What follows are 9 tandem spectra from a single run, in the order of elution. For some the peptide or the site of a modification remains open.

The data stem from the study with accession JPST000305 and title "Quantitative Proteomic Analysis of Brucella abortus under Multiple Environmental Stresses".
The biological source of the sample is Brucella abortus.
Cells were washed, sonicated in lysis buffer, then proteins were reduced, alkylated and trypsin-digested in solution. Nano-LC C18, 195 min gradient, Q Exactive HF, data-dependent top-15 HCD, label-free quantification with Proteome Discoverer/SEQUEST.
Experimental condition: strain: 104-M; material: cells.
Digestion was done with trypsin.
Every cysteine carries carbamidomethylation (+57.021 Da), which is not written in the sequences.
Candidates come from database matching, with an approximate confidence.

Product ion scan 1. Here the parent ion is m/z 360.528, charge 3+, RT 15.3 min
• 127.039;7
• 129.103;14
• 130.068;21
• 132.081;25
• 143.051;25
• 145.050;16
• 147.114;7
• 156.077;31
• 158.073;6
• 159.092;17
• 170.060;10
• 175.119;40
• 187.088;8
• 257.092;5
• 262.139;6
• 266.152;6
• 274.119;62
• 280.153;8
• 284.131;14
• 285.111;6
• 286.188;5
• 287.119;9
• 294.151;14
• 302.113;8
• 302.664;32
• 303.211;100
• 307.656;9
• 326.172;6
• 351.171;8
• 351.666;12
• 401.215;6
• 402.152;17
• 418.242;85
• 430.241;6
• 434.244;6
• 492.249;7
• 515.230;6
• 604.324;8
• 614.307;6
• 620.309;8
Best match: KKPNPIDMH
Match confidence: 80%
Peaks accounted for:
• 127.039;7 [n/a]
• 129.103;14 [b2^2]
• 130.068;21 [n/a]
• 132.081;25 [n/a]
• 143.051;25 [n/a]
• 145.050;16 [n/a]
• 147.114;7 [n/a]
• 156.077;31 [y1]
• 158.073;6 [n/a]
• 159.092;17 [n/a]
• 170.060;10 [n/a]
• 175.119;40 [n/a]
• 187.088;8 [n/a]
• 257.092;5 [n/a]
• 262.139;6 [n/a]
• 266.152;6 [n/a]
• 274.119;62 [n/a]
• 280.153;8 [n/a]
• 284.131;14 [n/a]
• 285.111;6 [n/a]
• 286.188;5 [n/a]
• 287.119;9 [y2]
• 294.151;14 [n/a]
• 302.113;8 [n/a]
• 302.664;32 [n/a]
• 303.211;100 [n/a]
• 307.656;9 [n/a]
• 326.172;6 [n/a]
• 351.171;8 [n/a]
• 351.666;12 [n/a]
• 401.215;6 [n/a]
• 402.152;17 [n/a]
• 418.242;85 [n/a]
• 430.241;6 [n/a]
• 434.244;6 [n/a]
• 492.249;7 [n/a]
• 515.230;6 [y4]
• 604.324;8 [n/a]
• 614.307;6 [n/a]
• 620.309;8 [n/a]

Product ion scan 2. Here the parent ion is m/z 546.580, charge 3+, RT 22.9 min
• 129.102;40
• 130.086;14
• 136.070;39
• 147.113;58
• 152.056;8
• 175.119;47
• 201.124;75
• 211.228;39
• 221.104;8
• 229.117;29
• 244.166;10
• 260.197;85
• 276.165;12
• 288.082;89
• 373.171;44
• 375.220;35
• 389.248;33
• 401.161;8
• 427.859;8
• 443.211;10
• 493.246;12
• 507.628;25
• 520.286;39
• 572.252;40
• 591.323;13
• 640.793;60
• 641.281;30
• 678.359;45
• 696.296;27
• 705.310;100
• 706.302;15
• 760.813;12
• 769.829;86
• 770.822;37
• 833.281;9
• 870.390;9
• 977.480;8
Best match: VEEHEEGQSAMLTR with a sodium ion in place of a proton (+21.982 Da); the site is not settled
Match confidence: 90%
Organism: Brucella abortus
Peaks accounted for:
• 129.102;40 [n/a]
• 130.086;14 [n/a]
• 136.070;39 [n/a]
• 147.113;58 [n/a]
• 152.056;8 [n/a]
• 175.119;47 [y1]
• 201.124;75 [a2]
• 211.228;39 [n/a]
• 221.104;8 [n/a]
• 229.117;29 [b2]
• 244.166;10 [n/a]
• 260.197;85 [n/a]
• 276.165;12 [y2]
• 288.082;89 [n/a]
• 373.171;44 [n/a]
• 375.220;35 [n/a]
• 389.248;33 [y3]
• 401.161;8 [n/a]
• 427.859;8 [n/a]
• 443.211;10 [n/a]
• 493.246;12 [n/a]
• 507.628;25 [n/a]
• 520.286;39 [y4]
• 572.252;40 [y10^2]
• 591.323;13 [y5]
• 640.793;60 [y11^2]
• 641.281;30 [n/a]
• 678.359;45 [y6]
• 696.296;27 [y12-H2O^2]
• 705.310;100 [y12^2]
• 706.302;15 [n/a]
• 760.813;12 [y13-H2O^2]
• 769.829;86 [y13^2]
• 770.822;37 [n/a]
• 833.281;9 [n/a]
• 870.390;9 [n/a]
• 977.480;8 [n/a]

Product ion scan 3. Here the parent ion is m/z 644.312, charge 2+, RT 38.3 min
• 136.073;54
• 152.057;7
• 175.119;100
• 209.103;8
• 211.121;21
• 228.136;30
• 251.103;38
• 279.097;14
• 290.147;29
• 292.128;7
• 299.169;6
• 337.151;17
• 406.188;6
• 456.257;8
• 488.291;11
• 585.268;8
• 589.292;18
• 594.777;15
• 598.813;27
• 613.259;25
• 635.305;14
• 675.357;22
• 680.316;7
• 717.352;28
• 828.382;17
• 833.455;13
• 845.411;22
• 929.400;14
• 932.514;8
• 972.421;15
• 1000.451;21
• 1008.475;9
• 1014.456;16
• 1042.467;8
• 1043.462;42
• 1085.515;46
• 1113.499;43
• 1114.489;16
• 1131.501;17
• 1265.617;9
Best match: VQAYEGVCIAR plus a sodium ion in place of a proton (+21.982 Da), site not determined
Match confidence: 90%
Organism: Brucella abortus
Peaks accounted for:
• 136.073;54 [imm. Y]
• 152.057;7 [n/a]
• 175.119;100 [y1]
• 209.103;8 [n/a]
• 211.121;21 [n/a]
• 228.136;30 [b2]
• 251.103;38 [n/a]
• 279.097;14 [n/a]
• 290.147;29 [n/a]
• 292.128;7 [n/a]
• 299.169;6 [b3]
• 337.151;17 [n/a]
• 406.188;6 [n/a]
• 456.257;8 [n/a]
• 488.291;11 [n/a]
• 585.268;8 [a5]
• 589.292;18 [n/a]
• 594.777;15 [y10^2]
• 598.813;27 [n/a]
• 613.259;25 [b5]
• 635.305;14 [p-H2O^2]
• 675.357;22 [y6]
• 680.316;7 [n/a]
• 717.352;28 [n/a]
• 828.382;17 [n/a]
• 833.455;13 [n/a]
• 845.411;22 [n/a]
• 929.400;14 [n/a]
• 932.514;8 [n/a]
• 972.421;15 [y8-NH3]
• 1000.451;21 [n/a]
• 1008.475;9 [n/a]
• 1014.456;16 [n/a]
• 1042.467;8 [b9]
• 1043.462;42 [y9-NH3]
• 1085.515;46 [n/a]
• 1113.499;43 [b10]
• 1114.489;16 [n/a]
• 1131.501;17 [n/a]
• 1265.617;9 [n/a]

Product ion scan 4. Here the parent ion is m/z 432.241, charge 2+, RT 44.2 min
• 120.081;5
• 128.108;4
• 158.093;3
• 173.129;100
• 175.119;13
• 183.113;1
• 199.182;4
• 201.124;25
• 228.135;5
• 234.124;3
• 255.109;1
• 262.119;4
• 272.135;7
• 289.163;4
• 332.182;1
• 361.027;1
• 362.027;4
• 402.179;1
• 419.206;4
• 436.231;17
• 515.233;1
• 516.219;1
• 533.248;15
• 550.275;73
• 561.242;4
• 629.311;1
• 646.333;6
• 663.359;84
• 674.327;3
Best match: SLINFNR
Match confidence: 99%
Modified residues: none
Molecular formula: C38H62N12O11
Organism: Brucella abortus
Stretches of unproven order: S1-L2
Peaks accounted for:
• 120.081;5 [imm. F]
• 128.108;4 [n/a]
• 158.093;3 [y1-NH3]
• 173.129;100 [a2]
• 175.119;13 [y1]
• 183.113;1 [b2-H2O]
• 199.182;4 [n/a]
• 201.124;25 [b2]
• 228.135;5 [internal IN]
• 234.124;3 [internal NF-CO]
• 255.109;1 [n/a]
• 262.119;4 [internal NF]
• 272.135;7 [y2-NH3]
• 289.163;4 [y2]
• 332.182;1 [y5^2]
• 361.027;1 [n/a]
• 362.027;4 [n/a]
• 402.179;1 [n/a]
• 419.206;4 [y3-NH3]
• 436.231;17 [y3]
• 515.233;1 [n/a]
• 516.219;1 [n/a]
• 533.248;15 [y4-NH3]
• 550.275;73 [y4]
• 561.242;4 [n/a]
• 629.311;1 [n/a]
• 646.333;6 [y5-NH3]
• 663.359;84 [y5]
• 674.327;3 [n/a]

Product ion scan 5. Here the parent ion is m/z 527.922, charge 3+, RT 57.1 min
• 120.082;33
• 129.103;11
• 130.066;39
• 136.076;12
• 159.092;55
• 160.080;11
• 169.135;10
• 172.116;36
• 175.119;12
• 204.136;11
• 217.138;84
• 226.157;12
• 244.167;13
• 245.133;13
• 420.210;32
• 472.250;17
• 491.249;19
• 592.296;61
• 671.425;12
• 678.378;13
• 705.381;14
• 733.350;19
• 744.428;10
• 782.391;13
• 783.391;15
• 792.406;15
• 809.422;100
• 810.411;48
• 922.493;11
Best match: MTEELWSLTASEGK
Match confidence: 90%
Modified residues: none
Molecular formula: C68H108N16O25S
Organism: Brucella abortus
Stretches of unproven order: M1-W6, S11-E12, G13-K14
Peaks accounted for:
• 120.082;33 [n/a]
• 129.103;11 [y1-H2O]
• 130.066;39 [n/a]
• 136.076;12 [n/a]
• 159.092;55 [imm. W]
• 160.080;11 [n/a]
• 169.135;10 [n/a]
• 172.116;36 [n/a]
• 175.119;12 [n/a]
• 204.136;11 [y2]
• 217.138;84 [n/a]
• 226.157;12 [n/a]
• 244.167;13 [n/a]
• 245.133;13 [n/a]
• 420.210;32 [y4]
• 472.250;17 [n/a]
• 491.249;19 [y5]
• 592.296;61 [y6]
• 671.425;12 [n/a]
• 678.378;13 [n/a]
• 705.381;14 [y7]
• 733.350;19 [n/a]
• 744.428;10 [n/a]
• 782.391;13 [n/a]
• 783.391;15 [n/a]
• 792.406;15 [y8]
• 809.422;100 [n/a]
• 810.411;48 [n/a]
• 922.493;11 [n/a]

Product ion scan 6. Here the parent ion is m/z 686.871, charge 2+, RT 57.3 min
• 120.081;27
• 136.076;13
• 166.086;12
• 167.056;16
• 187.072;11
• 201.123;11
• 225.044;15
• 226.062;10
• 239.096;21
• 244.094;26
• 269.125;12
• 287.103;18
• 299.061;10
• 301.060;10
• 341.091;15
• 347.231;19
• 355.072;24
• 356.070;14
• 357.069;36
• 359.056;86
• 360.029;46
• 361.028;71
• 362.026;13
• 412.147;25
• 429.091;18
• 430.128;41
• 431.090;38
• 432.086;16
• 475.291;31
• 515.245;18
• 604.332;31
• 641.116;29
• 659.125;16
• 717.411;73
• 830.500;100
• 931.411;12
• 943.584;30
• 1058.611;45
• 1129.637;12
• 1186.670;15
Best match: AN[Deamidated]GADIILEGASLK
Match confidence: 98%
Modified residues: deamidation on N2
Molecular formula: C59H101N15O22
Organism: Brucella abortus
Stretches of unproven order: A1-N2, G10-A11, S12-K14
Peaks accounted for:
• 120.081;27 [n/a]
• 136.076;13 [n/a]
• 166.086;12 [n/a]
• 167.056;16 [n/a]
• 187.072;11 [b2]
• 201.123;11 [n/a]
• 225.044;15 [n/a]
• 226.062;10 [n/a]
• 239.096;21 [n/a]
• 244.094;26 [b3]
• 269.125;12 [n/a]
• 287.103;18 [n/a]
• 299.061;10 [n/a]
• 301.060;10 [n/a]
• 341.091;15 [n/a]
• 347.231;19 [y3]
• 355.072;24 [n/a]
• 356.070;14 [n/a]
• 357.069;36 [n/a]
• 359.056;86 [n/a]
• 360.029;46 [n/a]
• 361.028;71 [n/a]
• 362.026;13 [n/a]
• 412.147;25 [b5-H2O]
• 429.091;18 [n/a]
• 430.128;41 [n/a]
• 431.090;38 [n/a]
• 432.086;16 [n/a]
• 475.291;31 [y5]
• 515.245;18 [n/a]
• 604.332;31 [y6]
• 641.116;29 [n/a]
• 659.125;16 [n/a]
• 717.411;73 [y7]
• 830.500;100 [y8]
• 931.411;12 [n/a]
• 943.584;30 [y9]
• 1058.611;45 [y10]
• 1129.637;12 [n/a]
• 1186.670;15 [y12]

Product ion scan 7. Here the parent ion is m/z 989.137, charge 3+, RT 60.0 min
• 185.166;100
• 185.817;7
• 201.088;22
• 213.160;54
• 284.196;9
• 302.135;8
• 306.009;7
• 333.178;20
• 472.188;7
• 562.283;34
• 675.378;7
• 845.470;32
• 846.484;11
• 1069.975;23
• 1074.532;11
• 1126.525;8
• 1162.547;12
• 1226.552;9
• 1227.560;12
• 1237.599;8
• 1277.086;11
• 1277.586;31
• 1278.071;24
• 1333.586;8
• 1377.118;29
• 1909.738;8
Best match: IVAETEALTTEYEQQYNDGLITQGEK with a sodium ion in place of a proton (+21.982 Da); the site is not settled
Match confidence: 40%
Peaks accounted for:
• 185.166;100 [a2]
• 185.817;7 [n/a]
• 201.088;22 [internal AE]
• 213.160;54 [b2]
• 284.196;9 [b3]
• 302.135;8 [internal AET]
• 306.009;7 [n/a]
• 333.178;20 [y3]
• 472.188;7 [n/a]
• 562.283;34 [y5]
• 675.378;7 [y6]
• 845.470;32 [y8]
• 846.484;11 [n/a]
• 1069.975;23 [y18^2]
• 1074.532;11 [y10]
• 1126.525;8 [y19^2]
• 1162.547;12 [b11-H2O]
• 1226.552;9 [y21^2]
• 1227.560;12 [n/a]
• 1237.599;8 [y11]
• 1277.086;11 [y22^2]
• 1277.586;31 [y22^2 isotope]
• 1278.071;24 [n/a]
• 1333.586;8 [n/a]
• 1377.118;29 [y24^2]
• 1909.738;8 [n/a]

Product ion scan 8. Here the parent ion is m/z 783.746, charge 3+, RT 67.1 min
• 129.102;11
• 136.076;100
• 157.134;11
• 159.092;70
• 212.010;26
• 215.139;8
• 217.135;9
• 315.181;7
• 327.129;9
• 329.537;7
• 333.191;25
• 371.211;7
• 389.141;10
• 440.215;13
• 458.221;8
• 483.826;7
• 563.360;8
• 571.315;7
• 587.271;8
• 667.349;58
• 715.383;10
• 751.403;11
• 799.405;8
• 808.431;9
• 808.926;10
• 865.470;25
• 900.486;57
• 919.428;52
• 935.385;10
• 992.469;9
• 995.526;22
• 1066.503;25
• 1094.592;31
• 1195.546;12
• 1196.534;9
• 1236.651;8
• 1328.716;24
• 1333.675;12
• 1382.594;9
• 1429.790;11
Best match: YN[Deamidated]GATLIWTGTAAKPVELEWK
Match confidence: 80%
Peaks accounted for:
• 129.102;11 [y1-H2O]
• 136.076;100 [imm. Y]
• 157.134;11 [n/a]
• 159.092;70 [imm. W]
• 212.010;26 [n/a]
• 215.139;8 [internal TL]
• 217.135;9 [n/a]
• 315.181;7 [y2-H2O]
• 327.129;9 [n/a]
• 329.537;7 [n/a]
• 333.191;25 [y2]
• 371.211;7 [n/a]
• 389.141;10 [b4-H2O]
• 440.215;13 [n/a]
• 458.221;8 [n/a]
• 483.826;7 [n/a]
• 563.360;8 [n/a]
• 571.315;7 [n/a]
• 587.271;8 [n/a]
• 667.349;58 [n/a]
• 715.383;10 [y13^2]
• 751.403;11 [n/a]
• 799.405;8 [n/a]
• 808.431;9 [y14^2]
• 808.926;10 [y14^2 isotope]
• 865.470;25 [n/a]
• 900.486;57 [y7]
• 919.428;52 [n/a]
• 935.385;10 [n/a]
• 992.469;9 [n/a]
• 995.526;22 [n/a]
• 1066.503;25 [n/a]
• 1094.592;31 [n/a]
• 1195.546;12 [n/a]
• 1196.534;9 [n/a]
• 1236.651;8 [n/a]
• 1328.716;24 [y12]
• 1333.675;12 [n/a]
• 1382.594;9 [n/a]
• 1429.790;11 [y13]

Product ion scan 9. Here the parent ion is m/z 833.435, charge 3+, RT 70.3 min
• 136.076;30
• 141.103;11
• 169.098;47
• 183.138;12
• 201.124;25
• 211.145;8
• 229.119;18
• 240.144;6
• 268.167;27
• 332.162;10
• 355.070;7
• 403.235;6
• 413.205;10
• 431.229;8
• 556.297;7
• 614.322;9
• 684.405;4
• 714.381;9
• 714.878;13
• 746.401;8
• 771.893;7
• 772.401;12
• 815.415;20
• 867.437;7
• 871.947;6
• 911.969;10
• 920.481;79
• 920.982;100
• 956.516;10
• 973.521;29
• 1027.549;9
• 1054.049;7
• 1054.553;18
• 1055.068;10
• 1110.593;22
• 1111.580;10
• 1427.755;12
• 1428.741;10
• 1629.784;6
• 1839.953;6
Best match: EVYPAVPLSN[Deamidated]GFLHGGIGAAWVSR
Match confidence: 85%
Modified residues: deamidation on N10
Molecular formula: C116H172N30O32
Organism: Brucella abortus
Stretches of unproven order: E1-V2, P4-V6, G11-L13, G15-I17, G18-R24
Peaks accounted for:
• 136.076;30 [imm. Y]
• 141.103;11 [internal PA-CO]
• 169.098;47 [internal PA]
• 183.138;12 [n/a]
• 201.124;25 [a2]
• 211.145;8 [internal PL]
• 229.119;18 [b2]
• 240.144;6 [n/a]
• 268.167;27 [internal PAV]
• 332.162;10 [internal YPA]
• 355.070;7 [n/a]
• 403.235;6 [n/a]
• 413.205;10 [internal PLSN[Deamidated]]
• 431.229;8 [internal VYPA]
• 556.297;7 [n/a]
• 614.322;9 [n/a]
• 684.405;4 [n/a]
• 714.381;9 [y14^2]
• 714.878;13 [y14^2 isotope]
• 746.401;8 [y7]
• 771.893;7 [y15^2]
• 772.401;12 [y15^2 isotope]
• 815.415;20 [y16^2]
• 867.437;7 [n/a]
• 871.947;6 [y17^2]
• 911.969;10 [y18-NH3^2]
• 920.481;79 [y18^2]
• 920.982;100 [y18^2 isotope]
• 956.516;10 [b9]
• 973.521;29 [y10]
• 1027.549;9 [n/a]
• 1054.049;7 [y21^2]
• 1054.553;18 [n/a]
• 1055.068;10 [n/a]
• 1110.593;22 [y11]
• 1111.580;10 [n/a]
• 1427.755;12 [y14]
• 1428.741;10 [n/a]
• 1629.784;6 [y16]
• 1839.953;6 [y18]